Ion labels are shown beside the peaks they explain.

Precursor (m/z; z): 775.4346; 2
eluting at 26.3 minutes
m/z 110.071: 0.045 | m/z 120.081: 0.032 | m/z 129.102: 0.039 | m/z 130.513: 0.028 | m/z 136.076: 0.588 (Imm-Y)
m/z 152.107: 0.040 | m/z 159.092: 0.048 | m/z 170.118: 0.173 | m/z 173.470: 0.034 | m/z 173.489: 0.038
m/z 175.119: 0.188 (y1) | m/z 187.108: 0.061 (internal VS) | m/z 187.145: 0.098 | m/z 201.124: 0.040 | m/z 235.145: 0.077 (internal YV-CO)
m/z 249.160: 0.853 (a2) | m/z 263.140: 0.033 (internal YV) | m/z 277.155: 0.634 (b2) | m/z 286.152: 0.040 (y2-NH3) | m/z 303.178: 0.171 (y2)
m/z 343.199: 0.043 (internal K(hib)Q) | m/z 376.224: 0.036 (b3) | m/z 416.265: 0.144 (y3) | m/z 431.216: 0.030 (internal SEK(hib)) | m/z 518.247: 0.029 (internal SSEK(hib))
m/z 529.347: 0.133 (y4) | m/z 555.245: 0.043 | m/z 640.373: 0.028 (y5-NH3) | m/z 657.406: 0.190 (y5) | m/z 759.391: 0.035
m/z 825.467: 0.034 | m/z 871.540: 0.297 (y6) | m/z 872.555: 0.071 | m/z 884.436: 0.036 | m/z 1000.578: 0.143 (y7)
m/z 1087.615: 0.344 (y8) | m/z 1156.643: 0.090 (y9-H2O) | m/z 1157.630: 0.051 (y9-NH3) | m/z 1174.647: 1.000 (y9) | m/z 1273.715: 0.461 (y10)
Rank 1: LYVSSEK(hib)QLIQR 90%
Elemental formula: C69H116N18O22; Calculated mass: 1548.8512 Da; Bonds covered: 10 of 11; Protein: GTPase-activating protein and VPS9 domain-containing protein 1 (Gapvd1, Q6PAR5); Location: 18-29; Taxon: Mus musculus; Observed mass: 1548.855 Da; Residues whose order the peaks leave open: L1-Y2

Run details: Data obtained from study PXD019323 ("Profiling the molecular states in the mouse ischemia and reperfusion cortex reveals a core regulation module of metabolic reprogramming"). Taxonomy: Mus musculus. The protease here was trypsin. Instrument = Q Exactive Plus; fragmentation = HCD.